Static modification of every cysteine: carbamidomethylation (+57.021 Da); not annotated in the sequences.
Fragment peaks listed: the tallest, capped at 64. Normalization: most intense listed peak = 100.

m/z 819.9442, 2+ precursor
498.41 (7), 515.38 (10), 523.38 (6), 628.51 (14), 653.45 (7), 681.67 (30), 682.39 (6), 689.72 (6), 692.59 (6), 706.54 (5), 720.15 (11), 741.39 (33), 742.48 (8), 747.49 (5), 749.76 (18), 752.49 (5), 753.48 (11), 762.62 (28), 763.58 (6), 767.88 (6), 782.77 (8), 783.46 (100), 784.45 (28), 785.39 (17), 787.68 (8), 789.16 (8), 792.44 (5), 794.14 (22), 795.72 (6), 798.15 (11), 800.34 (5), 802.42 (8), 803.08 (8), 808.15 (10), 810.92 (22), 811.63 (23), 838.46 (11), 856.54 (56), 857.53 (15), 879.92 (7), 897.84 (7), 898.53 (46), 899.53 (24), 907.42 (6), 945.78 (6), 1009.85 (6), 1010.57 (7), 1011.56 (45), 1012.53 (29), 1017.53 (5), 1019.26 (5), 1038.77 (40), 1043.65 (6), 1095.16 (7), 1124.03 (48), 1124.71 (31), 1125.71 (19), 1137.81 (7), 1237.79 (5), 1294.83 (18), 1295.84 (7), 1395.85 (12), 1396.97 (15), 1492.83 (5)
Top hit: DKTGLLLDPYFAGTK
Chance of being right: 0.99
Competing matches: n/a
Mass error: +4.5 ppm | Matched intensity: 58% | Protein: Glycerol kinase (glpK, A6QGJ8) | Species: Staphylococcus aureus | Observed mass: 1637.874 Da
Labelled peaks:
| m/z | ion |
|---|---|
| 523.38 | y5 |
| 783.46 | y7 |
| 898.53 | y8 |
| 1011.56 | y9 |
| 1124.71 | y10 |
| 1237.79 | y11 |
| 1294.83 | y12 |
| 1395.85 | y13 |
| 762.62 | y14²⁺ |
| 515.38 | b5 |
| 628.51 | b6 |
| 741.39 | b7 |
| 856.54 | b8 |
| 1492.83 | b14 |
| 753.48 | y14-H2O²⁺ |
| 498.41 | b5-NH3 |
| 838.46 | b8-H2O |
| 810.92 | precursor-H2O²⁺ |
| 742.48 | b7 iso1 |
| 784.45 | y7 iso1 |
| 857.53 | b8 iso1 |
| 899.53 | y8 iso1 |
| 1012.53 | y9 iso1 |
| 1125.71 | y10 iso1 |
| 1295.84 | y12 iso1 |

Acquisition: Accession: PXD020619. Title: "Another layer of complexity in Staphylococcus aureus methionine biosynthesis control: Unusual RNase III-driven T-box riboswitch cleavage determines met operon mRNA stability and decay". Sample source (organism): Staphylococcus aureus subsp. aureus str. Newman. Sample conditions: strain: Newman; material: cells; medium: chemically defined medium without methionine; treatment: methionine addition after methionine deprivation; dose: 10 mM methionine; time: 240 min after methionine addition; method: Orbitrap Elite, label-free. Digestion: trypsin. The experiment used CID for fragmentation. Fragment m/z values are accurate only to about 0.5.